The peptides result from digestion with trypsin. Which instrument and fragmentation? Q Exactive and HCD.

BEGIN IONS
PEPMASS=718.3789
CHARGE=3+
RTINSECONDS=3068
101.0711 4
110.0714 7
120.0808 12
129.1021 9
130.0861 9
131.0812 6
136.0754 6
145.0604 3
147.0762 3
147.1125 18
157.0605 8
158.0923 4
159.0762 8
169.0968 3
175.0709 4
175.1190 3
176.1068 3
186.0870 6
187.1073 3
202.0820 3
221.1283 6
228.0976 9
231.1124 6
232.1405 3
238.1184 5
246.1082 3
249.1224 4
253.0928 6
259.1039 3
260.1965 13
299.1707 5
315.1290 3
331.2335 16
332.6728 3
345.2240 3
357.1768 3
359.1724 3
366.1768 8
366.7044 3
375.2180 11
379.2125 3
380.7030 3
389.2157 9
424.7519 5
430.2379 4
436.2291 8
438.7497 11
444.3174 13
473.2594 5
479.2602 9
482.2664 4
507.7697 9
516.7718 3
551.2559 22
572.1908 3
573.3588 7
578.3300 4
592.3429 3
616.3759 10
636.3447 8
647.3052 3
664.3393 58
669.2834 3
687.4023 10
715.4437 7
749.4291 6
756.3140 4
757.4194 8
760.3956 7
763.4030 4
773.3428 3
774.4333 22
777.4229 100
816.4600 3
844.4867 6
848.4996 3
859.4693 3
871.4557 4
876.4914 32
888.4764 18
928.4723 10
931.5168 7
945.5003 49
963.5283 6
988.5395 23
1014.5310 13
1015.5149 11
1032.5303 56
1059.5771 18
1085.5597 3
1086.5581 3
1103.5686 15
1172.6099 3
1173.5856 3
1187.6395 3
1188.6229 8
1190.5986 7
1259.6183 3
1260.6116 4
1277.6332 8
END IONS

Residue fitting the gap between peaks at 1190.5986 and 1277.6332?
Between the peaks lies a gap of 87.0346, matching serine (S), for which the residue mass is 87.0320.

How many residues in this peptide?
21 residues.

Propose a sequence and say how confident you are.
NAIHDILVSSASGNSNELALK [confident]

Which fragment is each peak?
110.0714,imm H
129.1021,y1-H2O
130.0861,y1-NH3
131.0812,internal SA-CO
145.0604,internal SG
147.0762,internal SS-CO
147.1125,y1
157.0605,internal SS-H2O
158.0923,a2
159.0762,internal SA
169.0968,internal VS-H2O
175.0709,internal SS
186.0870,b2
187.1073,internal VS
202.0820,internal NS
228.0976,internal SSA-H2O
246.1082,internal SSA
253.0928,internal HD
259.1039,internal SGN
260.1965,y2
299.1707,b3
331.2335,y3
332.6728,b6++
357.1768,internal NEL
366.1768,internal IHD
380.7030,b7-NH3++
389.2157,b7++
430.2379,b8-NH3++
436.2291,b4
438.7497,b8++
444.3174,y4
479.2602,internal IHDI
482.2664,b9++
516.7718,y10++
551.2559,b5
573.3588,y5
636.3447,a6
664.3393,b6
687.4023,y6
749.4291,a7
760.3956,b7-NH3
774.4333,y7
777.4229,b7
848.4996,a8
859.4693,b8-NH3
871.4557,y8-NH3
876.4914,b8
888.4764,y8
928.4723,y9-NH3
945.5003,y9
963.5283,b9
1032.5303,y10
1085.5597,y11-H2O
1086.5581,y11-H2O isotope
1103.5686,y11
1190.5986,y12
1259.6183,y13-H2O
1260.6116,y13-NH3
1277.6332,y13

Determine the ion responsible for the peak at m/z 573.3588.
m/z: 573.3588 | Ion: y5 | Description: the last 5 residues (ELALK), charge 1+

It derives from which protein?
cAMP-dependent protein kinase inhibitor alpha (PKIA, P61925), residues 21 to 41.